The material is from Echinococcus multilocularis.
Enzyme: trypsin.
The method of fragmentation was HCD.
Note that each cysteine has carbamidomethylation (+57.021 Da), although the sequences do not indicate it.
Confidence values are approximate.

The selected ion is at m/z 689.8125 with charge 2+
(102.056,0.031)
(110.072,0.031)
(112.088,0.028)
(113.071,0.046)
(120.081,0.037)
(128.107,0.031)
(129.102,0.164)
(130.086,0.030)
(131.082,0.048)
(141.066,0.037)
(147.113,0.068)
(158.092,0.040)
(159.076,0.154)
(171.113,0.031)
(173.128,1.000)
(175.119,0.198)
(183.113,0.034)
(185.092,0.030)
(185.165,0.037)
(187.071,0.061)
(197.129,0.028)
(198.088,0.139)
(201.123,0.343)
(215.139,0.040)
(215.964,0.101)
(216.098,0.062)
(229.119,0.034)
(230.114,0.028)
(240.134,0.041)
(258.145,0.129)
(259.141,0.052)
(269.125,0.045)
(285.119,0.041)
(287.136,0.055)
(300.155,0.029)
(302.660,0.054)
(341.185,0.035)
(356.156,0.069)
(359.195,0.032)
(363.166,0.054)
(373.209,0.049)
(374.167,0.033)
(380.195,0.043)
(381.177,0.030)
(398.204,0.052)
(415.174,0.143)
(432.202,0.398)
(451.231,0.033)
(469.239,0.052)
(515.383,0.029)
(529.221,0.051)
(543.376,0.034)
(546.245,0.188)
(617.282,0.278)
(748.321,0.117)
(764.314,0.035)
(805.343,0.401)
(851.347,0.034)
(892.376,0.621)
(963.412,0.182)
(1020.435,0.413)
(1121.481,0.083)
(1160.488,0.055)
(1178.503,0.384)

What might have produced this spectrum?
1) SIGTGASGMANPCR	99%

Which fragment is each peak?
Imm-R-NH3 (112.088); int. GT-CO (131.082); int. GT-H2O (141.066); y1-NH3 (158.092); int. GT (159.076); int. IG (171.113); a2 (173.128); y1 (175.119); b2-H2O (183.113); int. GTG-H2O (198.088); b2 (201.123); int. GTG (216.098); int. TGA (230.114); b3-H2O (240.134); b3 (258.145); int. GTGA (287.136); b4-H2O (341.185); b4 (359.195); b5-H2O (398.204); y3-NH3 (415.174); y3 (432.202); b6-H2O (469.239); y4-NH3 (529.221); y4 (546.245); y5 (617.282); y6 (748.321); y7 (805.343); y8 (892.376); y9 (963.412); y10 (1020.435); y11 (1121.481); y12-H2O (1160.488); y12 (1178.503)

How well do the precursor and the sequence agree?
m/z (calc) = 689.8137; error = -1.8 ppm.

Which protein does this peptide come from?
Transmembrane 9 superfamily member (EmuJ_000042800, A0A087VWY3), residues 366 to 379.

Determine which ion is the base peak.
m/z 173.128 is labelled a2, which refers to the first 2 residues (SI), charge 1+, minus CO.

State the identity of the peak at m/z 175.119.
The identity of the m/z 175.119 peak is y1: the last residue (R), charge 1+.